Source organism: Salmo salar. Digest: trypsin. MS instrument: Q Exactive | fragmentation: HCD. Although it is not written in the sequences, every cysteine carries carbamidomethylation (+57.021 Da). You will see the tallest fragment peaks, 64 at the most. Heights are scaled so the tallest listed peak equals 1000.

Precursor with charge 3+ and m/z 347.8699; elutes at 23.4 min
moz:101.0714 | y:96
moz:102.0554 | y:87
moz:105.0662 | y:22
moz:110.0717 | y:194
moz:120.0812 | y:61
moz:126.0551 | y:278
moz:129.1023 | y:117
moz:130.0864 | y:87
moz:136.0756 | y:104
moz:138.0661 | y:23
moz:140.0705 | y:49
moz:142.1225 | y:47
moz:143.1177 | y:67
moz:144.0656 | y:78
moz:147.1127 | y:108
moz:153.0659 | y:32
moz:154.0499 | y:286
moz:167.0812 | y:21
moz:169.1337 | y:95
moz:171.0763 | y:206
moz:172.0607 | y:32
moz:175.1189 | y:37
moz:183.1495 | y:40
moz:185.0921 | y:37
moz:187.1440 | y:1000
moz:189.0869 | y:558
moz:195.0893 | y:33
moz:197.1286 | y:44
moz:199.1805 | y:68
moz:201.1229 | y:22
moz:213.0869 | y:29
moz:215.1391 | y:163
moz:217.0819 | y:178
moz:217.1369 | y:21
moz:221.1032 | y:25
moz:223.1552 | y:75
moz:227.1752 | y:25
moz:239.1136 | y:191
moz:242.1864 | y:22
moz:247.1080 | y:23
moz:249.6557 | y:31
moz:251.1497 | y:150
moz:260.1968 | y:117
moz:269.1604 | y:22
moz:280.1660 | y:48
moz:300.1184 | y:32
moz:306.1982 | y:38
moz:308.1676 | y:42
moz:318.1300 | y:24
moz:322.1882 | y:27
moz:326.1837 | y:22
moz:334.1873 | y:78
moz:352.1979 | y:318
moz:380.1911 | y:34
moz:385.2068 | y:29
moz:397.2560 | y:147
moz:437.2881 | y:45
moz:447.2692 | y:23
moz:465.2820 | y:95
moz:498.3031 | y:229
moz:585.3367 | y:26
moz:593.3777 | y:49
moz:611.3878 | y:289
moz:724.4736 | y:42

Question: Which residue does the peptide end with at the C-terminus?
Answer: K, that is, lysine.

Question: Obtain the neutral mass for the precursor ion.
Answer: 1040.588 Da, obtained as 3 × (m/z − 1.00728).

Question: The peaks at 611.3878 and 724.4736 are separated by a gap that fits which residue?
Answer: They sit 113.0858 apart, and that matches leucine or isoleucine (L/I) (residue mass 113.0841).

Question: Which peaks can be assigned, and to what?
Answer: 189.0869 = a2+ | 352.1979 = int. LTH | 611.3878 = y5+ | 498.3031 = y4+ | 110.0717 = immonium H | 217.0819 = b2+ | 397.2560 = y3+ | 129.1023 = y1-H2O+ | 260.1968 = y2+ | 147.1127 = y1+ | 465.2820 = int. LLTH | 130.0864 = y1-NH3+ | 102.0554 = immonium E | 334.1873 = int. LTH-H2O | 593.3777 = y5-H2O+ | 724.4736 = y6+ | 306.1982 = y5++ | 300.1184 = b3-H2O+ | 249.6557 = y4++ | 318.1300 = b3+ | 242.1864 = y2-H2O+

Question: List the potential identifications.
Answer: SETLLTHLK
Certainty: 99%
Not ruled out: none